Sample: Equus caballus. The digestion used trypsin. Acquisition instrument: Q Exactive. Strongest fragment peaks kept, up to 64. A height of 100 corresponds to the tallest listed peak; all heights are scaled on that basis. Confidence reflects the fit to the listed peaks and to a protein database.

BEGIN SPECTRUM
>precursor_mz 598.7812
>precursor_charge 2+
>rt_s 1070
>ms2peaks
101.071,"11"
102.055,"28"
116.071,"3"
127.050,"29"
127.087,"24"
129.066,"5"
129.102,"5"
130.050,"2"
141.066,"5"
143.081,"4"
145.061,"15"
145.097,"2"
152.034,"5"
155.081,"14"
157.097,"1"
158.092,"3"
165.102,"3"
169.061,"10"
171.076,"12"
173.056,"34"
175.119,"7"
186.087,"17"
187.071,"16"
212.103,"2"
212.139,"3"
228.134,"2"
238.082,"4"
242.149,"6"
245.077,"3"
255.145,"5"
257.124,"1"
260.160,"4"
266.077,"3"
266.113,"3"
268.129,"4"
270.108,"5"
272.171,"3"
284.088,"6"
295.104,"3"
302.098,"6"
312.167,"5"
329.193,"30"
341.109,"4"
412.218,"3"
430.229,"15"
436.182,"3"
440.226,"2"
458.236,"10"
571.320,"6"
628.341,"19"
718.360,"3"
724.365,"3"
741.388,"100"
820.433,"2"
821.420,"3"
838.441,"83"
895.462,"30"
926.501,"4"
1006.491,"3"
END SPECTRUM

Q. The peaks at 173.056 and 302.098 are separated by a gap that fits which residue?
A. Gap: 129.042 | Match: glutamate (E) | Residue mass: 129.043

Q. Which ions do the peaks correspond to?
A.
y1 +R	175.119
y2 +P	272.171
y3 +G	329.193
y4 +E	458.236
y5 +L	571.320
y6 +G	628.341
y7 +P[+15.9949]	741.388
y8 +P	838.441
y9 +G	895.462
b2 +GD	173.056
b3 +E	302.098
y1-17	158.092
y2-17	255.145
y3-17	312.167
y4-18	440.226
y7-17	724.365
y8-18	820.433
y8-17	821.420
y10-18	1006.491
b3-18	284.088
b4-18	341.109
a2	145.061
int. GP-28	127.087
int. P[+15.9949]G-28	143.081
int. GP	155.081
int. EG-18	169.061
int. P[+15.9949]G	171.076
int. EG	187.071
int. DE	245.077
int. GPP[+15.9949]	268.129
E immonium	102.055

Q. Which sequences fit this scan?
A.
#1 GDEGPP[+15.9949]GLEGPR | highly likely

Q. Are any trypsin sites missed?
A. No missed sites.

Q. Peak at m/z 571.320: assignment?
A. m/z 571.320 corresponds to y5, i.e. the last 5 residues (LEGPR), charge 1+.

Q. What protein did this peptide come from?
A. Collagen alpha-1(VI) chain (COL6A1, A0A3Q2KM06), residues 479 to 490.

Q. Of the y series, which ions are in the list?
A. y1, y2, y3, y4, y5, y6, y7, y8 and y9.